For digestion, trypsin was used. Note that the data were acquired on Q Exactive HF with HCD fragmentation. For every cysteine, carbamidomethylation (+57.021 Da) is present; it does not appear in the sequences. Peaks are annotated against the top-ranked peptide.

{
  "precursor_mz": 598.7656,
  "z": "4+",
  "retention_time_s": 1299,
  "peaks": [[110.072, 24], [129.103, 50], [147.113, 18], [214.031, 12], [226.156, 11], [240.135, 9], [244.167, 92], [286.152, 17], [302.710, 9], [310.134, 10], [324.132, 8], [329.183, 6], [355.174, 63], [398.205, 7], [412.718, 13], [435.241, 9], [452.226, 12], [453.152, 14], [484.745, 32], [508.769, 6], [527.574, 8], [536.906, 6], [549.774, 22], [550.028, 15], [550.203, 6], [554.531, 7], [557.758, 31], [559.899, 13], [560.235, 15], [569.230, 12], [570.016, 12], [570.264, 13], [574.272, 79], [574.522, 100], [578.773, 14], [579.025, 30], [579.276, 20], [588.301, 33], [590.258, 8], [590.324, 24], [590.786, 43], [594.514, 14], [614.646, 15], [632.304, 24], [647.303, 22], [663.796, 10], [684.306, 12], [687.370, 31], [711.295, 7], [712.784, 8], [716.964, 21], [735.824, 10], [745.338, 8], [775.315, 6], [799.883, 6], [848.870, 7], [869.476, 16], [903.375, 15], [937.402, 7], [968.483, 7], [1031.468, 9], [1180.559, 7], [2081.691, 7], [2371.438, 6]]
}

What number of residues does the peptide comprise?
Its length is 21 residues.

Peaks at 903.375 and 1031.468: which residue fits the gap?
Observed difference: 128.093. Matching residue: lysine (K). Residue mass: 128.095.

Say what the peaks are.
147.113 y1; 244.167 y2; 588.301 y5; 687.370 y6; 412.718 y7^2; 968.483 y9; 484.745 y9^2; 1180.559 y11; 590.786 y11^2; 745.338 y13^2; 647.303 y18^3; 286.152 b2; 453.152 b3; 550.203 b4; 324.132 b5^2; 775.315 b7; 903.375 b8; 1031.468 b9; 712.784 b12^2; 569.230 b15^3; 716.964 b19^3; 129.103 y1-18; 226.156 y2-18; 632.304 y12-98^2; 355.174 b3-98; 452.226 b4-98; 557.758 b10-98^2; 663.796 b12-98^2; 735.824 b14-98^2; 574.272 p-98^4; 594.514 p-17^4; 110.072 immonium H; 574.522 p-98^4 13C

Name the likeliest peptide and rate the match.
RES(ph)PPAGQKT(ph)PDSGHVSQEPK
Match confidence: secure

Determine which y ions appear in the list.
y1, y2, y5, y6, y7, y9, y11, y13 and y18.

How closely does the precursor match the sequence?
Theory gives m/z 598.7637; the error is then +3.2 ppm.

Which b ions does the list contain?
b2, b3, b4, b5, b7, b8, b9, b12, b15 and b19.

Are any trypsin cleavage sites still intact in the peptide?
Yes, 2: after R1 and K9.